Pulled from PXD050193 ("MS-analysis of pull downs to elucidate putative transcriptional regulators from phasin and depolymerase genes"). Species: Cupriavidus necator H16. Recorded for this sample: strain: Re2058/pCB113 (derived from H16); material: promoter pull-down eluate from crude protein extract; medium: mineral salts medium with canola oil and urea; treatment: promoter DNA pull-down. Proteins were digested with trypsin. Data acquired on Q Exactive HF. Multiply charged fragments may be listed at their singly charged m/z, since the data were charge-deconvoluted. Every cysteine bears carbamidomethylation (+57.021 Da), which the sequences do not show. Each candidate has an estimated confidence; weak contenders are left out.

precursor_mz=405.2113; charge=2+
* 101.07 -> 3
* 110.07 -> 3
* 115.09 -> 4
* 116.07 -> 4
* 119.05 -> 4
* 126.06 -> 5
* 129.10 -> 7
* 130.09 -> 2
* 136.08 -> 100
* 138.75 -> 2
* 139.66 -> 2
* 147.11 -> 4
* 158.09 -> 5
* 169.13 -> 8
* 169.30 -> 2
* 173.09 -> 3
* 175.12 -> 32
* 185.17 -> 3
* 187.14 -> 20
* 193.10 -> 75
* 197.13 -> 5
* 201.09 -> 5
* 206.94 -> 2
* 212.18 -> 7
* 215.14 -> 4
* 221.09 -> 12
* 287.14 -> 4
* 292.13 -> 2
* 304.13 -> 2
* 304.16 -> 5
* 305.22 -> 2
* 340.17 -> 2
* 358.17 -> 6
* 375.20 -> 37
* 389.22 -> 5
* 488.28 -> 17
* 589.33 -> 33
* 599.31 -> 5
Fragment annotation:
  136.08 Imm-Y
  158.09 y(1)-17
  173.09 int(AE-28)
  175.12 y(1)
  187.14 int(TI-28)
  193.10 a(2)
  197.13 int(TI-18)
  201.09 int(AE)
  215.14 int(TI)
  221.09 b(2)
  287.14 y(2)-17
  304.13 b(3)-18
  304.16 y(2)
  358.17 y(3)-17
  375.20 y(3)
  488.28 y(4)
  589.33 y(5)
Possible peptides:
  GYTIAER (99%)
Mods: none | Molecular formula: C35H56N10O12 | Calculated mass: 808.4079 Da | Error: +0.2 ppm | Bonds covered: 5 of 6 | Taxon: Cupriavidus necator | Order not shown by the fragments: G1-Y2